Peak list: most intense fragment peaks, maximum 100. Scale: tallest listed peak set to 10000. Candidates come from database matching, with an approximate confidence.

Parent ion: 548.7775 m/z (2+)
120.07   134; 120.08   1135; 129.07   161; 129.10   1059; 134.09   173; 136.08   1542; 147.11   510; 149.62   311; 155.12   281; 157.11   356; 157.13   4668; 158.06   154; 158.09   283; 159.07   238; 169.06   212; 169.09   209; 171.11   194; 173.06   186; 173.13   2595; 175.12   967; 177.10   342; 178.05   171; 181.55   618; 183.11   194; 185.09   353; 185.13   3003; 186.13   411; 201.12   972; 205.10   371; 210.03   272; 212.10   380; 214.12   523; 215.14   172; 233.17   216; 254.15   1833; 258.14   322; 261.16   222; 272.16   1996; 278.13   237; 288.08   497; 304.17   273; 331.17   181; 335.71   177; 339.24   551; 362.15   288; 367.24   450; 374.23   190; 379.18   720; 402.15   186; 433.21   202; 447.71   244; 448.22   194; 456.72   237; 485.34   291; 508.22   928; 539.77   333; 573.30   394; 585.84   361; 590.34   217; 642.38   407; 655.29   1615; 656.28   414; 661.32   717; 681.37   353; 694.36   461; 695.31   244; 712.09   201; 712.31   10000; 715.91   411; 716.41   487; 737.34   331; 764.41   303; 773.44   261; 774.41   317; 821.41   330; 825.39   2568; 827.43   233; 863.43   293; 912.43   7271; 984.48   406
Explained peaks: y1 (175.12) | y2 (278.13) | y3 (379.18) | y4 (508.22) | y5 (655.29) | y6 (712.31) | y7 (825.39) | y8 (912.43) | y8++ (456.72) | b2 (185.13) | b3 (272.16) | y1-NH3 (158.09) | y3-NH3 (362.15) | y8-H2O++ (447.71) | b3-H2O (254.15) | b4-H2O (367.24) | a2 (157.13) | precursor-H2O++ (539.77) | int(IG) (171.11) | int(LS-CO) (173.13) | int(GF-CO) (177.10) | int(LS-H2O) (183.11) | int(LS) (201.12) | int(GF) (205.10) | int(SIG) (258.14) | immonium F (120.08)
Ranking:
  ALSIGFETCR: high, 99%
Backbone bonds with an ion: 8 of 9
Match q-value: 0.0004
Precursor neutral mass: 1095.540 Da
Residues the ladder does not order: A1-L2

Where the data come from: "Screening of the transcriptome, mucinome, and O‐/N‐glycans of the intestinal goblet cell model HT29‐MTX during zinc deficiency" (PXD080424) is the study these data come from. Sample: Homo sapiens. The protein sample was treated with trypsin for digestion. Instrument: Orbitrap Eclipse (fragmentation by HCD).